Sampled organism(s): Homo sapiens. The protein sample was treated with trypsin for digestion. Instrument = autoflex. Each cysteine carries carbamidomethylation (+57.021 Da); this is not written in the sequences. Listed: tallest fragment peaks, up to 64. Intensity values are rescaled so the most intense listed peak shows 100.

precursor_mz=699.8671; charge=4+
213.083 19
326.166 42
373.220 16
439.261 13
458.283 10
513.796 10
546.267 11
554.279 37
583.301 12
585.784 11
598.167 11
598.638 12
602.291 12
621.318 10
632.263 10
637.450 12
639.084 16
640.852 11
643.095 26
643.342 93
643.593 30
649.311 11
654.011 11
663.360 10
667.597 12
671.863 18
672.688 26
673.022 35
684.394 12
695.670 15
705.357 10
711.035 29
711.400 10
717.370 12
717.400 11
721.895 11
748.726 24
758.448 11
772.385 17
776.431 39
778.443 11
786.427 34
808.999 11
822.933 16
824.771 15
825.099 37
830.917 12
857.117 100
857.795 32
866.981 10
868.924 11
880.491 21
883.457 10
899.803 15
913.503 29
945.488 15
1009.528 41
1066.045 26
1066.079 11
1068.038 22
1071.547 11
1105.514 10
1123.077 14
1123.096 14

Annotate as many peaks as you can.
373.22 y3 +PTR | 776.43 y6 +FQK | 913.50 y7 +H | 513.80 y8²⁺ +I | 684.39 y11²⁺ +VLE | 866.98 y14²⁺ +LHD | 672.69 y17³⁺ +GPE | 1066.05 y18²⁺ +D | 711.04 y18³⁺ | 748.73 y19³⁺ +L | 786.43 y20³⁺ +I | 824.77 y21³⁺ +D | 857.12 y22³⁺ +P | 643.10 y22⁴⁺ | 554.28 internal PDILD | 673.02 y17³⁺ isotope | 825.10 y21³⁺ isotope

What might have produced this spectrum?
NIPDILDGPELHDVLEIHFQKPTR
Assignment confidence: firm
Alternatives: none found